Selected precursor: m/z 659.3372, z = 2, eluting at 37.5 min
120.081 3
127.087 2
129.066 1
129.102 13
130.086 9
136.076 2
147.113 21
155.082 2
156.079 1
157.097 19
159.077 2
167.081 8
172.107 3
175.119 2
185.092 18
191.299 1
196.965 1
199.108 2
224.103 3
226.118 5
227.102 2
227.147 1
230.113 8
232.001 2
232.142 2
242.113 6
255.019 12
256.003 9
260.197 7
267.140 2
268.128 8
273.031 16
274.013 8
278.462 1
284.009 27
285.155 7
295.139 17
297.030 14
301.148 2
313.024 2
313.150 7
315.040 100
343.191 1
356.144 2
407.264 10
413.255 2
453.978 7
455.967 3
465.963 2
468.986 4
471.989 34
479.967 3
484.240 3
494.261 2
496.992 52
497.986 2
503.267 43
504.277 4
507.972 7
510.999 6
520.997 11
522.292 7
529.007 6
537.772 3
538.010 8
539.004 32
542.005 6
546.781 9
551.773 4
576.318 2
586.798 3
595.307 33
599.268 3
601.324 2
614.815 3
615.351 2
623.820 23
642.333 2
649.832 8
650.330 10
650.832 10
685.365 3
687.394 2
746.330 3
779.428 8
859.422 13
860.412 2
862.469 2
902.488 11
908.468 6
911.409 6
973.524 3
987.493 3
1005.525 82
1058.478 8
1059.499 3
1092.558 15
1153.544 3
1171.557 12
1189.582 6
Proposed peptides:
  AGPSPEEKDFLK (prob. 99%)
PTMs: none | Molecular formula: C59H92N14O20 | Calculated mass: 1316.6612 Da | Intensity explained: 44% | Source protein: G-patch domain and KOW motifs-containing protein (GPKOW, Q92917) | Location: 39-50 | Species: Homo sapiens | Precursor neutral mass: 1316.660 Da
Fragment annotation: 147.113 -> y1, 260.197 -> y2, 407.264 -> y3, 522.292 -> y4, 779.428 -> y6, 908.468 -> y7, 1005.525 -> y8, 503.267 -> y8(2+), 1092.558 -> y9, 546.781 -> y9(2+), 595.307 -> y10(2+), 623.820 -> y11(2+), 129.066 -> b2, 226.118 -> b3, 313.150 -> b4, 911.409 -> b9, 1058.478 -> b10, 1171.557 -> b11, 129.102 -> y1-18, 130.086 -> y1-17, 504.277 -> y4-18, 494.261 -> y8-18(2+), 537.772 -> y9-18(2+), 586.798 -> y10-17(2+), 614.815 -> y11-18(2+), 295.139 -> b4-18, 1153.544 -> b11-18, 285.155 -> a4, 650.330 -> prec-18(2+), 224.103 -> int(GPS-18), 242.113 -> int(GPS), 356.144 -> int(PEE), 484.240 -> int(PEEK), 599.268 -> int(PEEKD), 746.330 -> int(PEEKDF), 120.081 -> Imm-F, 650.832 -> prec-18(2+)+i

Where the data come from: The analysed material came from Homo sapiens. Fragmentation = HCD.